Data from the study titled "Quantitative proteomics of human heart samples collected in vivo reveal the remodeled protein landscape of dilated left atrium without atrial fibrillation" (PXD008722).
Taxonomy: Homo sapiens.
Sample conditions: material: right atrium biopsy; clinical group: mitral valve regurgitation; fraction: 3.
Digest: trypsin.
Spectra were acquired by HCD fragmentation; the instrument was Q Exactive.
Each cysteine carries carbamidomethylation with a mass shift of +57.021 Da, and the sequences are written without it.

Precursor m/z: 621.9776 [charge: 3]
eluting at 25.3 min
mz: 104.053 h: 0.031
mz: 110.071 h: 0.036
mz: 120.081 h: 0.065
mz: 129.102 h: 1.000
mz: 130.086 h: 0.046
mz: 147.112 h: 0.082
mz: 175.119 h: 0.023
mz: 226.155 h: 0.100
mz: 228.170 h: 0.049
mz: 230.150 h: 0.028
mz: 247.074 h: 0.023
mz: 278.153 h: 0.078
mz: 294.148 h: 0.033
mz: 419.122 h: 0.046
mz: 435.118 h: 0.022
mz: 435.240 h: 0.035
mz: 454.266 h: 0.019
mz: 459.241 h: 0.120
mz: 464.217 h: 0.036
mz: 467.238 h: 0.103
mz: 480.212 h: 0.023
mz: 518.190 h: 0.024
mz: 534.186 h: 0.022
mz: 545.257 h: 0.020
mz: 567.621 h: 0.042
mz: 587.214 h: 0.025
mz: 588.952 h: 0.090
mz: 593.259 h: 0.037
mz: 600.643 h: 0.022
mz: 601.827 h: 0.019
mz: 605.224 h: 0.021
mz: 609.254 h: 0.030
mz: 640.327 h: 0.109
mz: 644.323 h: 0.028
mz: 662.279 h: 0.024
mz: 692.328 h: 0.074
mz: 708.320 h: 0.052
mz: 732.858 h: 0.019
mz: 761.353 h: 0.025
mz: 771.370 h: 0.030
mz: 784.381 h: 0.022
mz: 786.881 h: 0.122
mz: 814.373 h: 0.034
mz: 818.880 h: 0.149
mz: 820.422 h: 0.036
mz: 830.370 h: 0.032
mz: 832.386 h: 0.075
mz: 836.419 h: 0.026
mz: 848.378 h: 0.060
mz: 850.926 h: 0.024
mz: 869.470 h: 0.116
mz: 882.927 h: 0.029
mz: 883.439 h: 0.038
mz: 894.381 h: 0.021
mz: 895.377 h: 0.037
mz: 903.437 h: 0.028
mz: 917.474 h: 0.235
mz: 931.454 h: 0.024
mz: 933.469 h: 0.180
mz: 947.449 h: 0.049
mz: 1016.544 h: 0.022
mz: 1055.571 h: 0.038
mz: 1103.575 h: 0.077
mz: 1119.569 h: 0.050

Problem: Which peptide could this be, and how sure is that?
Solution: {"VKGDM(ox)DVSVPKVEGEMK": "high"}

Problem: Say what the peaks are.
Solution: 104.053 imm M; 129.102 y1-H2O; 130.086 y1-NH3; 147.112 y1; 228.170 b2; 278.153 y2; 435.118 internal GDM(ox)D; 454.266 internal PKVE; 459.241 y8²⁺; 464.217 y4; 588.952 y16³⁺; 593.259 y5; 600.643 p-CH4SO³⁺; 601.827 y11²⁺; 640.327 internal PKVEGE; 662.279 b6; 692.328 y6; 732.858 y13²⁺; 761.353 b7; 784.381 b8-CH4SO; 786.881 y15-CH4SO²⁺; 818.880 y15²⁺; 820.422 y7; 830.370 b8-H2O; 848.378 b8; 850.926 y16-CH4SO²⁺; 882.927 y16²⁺; 917.474 y8; 947.449 b9; 1016.544 y9; 1103.575 y10